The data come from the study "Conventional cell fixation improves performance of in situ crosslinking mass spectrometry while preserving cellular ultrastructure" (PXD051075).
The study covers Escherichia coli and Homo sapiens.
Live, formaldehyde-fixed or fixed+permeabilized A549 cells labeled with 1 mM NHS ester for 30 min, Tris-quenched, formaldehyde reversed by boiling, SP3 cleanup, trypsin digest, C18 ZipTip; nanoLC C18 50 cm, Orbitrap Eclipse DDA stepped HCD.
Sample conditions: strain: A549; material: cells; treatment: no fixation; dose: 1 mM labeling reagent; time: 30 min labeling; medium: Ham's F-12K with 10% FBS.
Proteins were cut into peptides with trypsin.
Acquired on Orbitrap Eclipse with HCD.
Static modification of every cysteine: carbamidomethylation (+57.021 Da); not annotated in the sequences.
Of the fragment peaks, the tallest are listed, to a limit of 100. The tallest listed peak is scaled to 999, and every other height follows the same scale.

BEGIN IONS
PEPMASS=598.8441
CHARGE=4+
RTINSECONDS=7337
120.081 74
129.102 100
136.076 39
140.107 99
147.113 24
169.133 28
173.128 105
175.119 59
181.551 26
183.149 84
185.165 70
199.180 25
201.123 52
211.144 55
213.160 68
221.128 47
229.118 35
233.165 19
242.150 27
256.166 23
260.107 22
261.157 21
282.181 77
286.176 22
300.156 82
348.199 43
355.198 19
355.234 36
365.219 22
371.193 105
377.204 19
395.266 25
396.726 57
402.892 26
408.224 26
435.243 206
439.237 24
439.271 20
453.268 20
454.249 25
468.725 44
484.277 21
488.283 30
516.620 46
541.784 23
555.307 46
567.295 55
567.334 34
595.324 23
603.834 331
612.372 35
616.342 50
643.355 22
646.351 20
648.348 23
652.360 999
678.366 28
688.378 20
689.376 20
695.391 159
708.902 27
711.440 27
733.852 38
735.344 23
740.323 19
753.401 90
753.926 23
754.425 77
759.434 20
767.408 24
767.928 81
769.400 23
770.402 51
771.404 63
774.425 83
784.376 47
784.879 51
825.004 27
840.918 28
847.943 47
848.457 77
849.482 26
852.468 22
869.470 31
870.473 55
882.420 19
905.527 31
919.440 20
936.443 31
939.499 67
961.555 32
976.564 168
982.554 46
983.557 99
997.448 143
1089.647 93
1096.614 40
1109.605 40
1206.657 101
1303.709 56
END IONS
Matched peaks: y1 at 175.119; y4 at 488.283; y5 at 616.342; y6 at 753.401; y6^2+ at 377.204; y7 at 852.468; y8 at 939.499; y10 at 1109.605; y10^2+ at 555.307; y11 at 1206.657; y11^2+ at 603.834; y11^3+ at 402.892; y12 at 1303.709; y12^2+ at 652.360; y12^3+ at 435.243; y13^2+ at 708.902; y16^2+ at 849.482; b4 at 454.249; b5 at 567.334; b6 at 695.391; b6^2+ at 348.199; b7^2+ at 396.726; b8 at 905.527; b8^2+ at 453.268; b9 at 976.564; b10 at 1089.647; y11-NH3^2+ at 595.324; y12-H2O^2+ at 643.355; y18-NH3^2+ at 961.555; b6-NH3 at 678.366; int LS-CO at 173.128; int PL-CO at 183.149; int LS at 201.123; int PL at 211.144; int LQ at 242.150; int PLA at 282.181; int PGLS at 355.198; int LPPG at 365.219; int PLAL at 395.266; int PPML at 439.237; int PPMLQ at 567.295
Candidate: KPPMLQPLALPPGLSVHQALER
ID confidence: 99%
Lower-ranked matches: nothing close
Elemental formula: C109H182N30O28S | Calculated monoisotopic mass: 2391.3461 Da | Precursor mass error: +0.5 ppm | Explained intensity: 57% | Cleavages seen: 15 of 21 | Protein: Phosphoribosylformylglycinamidine synthase (PFAS, O15067) | Protein positions: 646-667 | Species: Homo sapiens